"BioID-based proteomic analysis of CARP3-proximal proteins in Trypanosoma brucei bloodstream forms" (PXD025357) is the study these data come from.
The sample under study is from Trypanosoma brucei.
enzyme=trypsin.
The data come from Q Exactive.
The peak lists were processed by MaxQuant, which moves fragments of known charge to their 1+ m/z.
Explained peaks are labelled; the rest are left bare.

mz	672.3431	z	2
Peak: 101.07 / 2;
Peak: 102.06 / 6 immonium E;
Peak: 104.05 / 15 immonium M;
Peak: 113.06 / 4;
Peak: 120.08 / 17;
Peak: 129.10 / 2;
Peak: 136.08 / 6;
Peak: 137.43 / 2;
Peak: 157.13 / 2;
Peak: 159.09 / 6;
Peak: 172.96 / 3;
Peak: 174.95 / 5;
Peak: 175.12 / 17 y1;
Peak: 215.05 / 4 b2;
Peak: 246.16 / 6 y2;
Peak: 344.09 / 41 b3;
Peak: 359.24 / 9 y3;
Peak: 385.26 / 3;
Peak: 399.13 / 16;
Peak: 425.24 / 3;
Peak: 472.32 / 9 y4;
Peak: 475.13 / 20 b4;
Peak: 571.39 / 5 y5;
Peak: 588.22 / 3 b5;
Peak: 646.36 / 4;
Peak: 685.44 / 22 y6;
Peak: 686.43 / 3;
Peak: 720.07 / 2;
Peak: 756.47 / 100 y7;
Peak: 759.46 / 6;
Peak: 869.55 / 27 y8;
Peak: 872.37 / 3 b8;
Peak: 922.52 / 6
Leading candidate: C[Pyro-carbamidomethyl]AEMIANVILAR (75%)
Precursor neutral mass: 1342.672 Da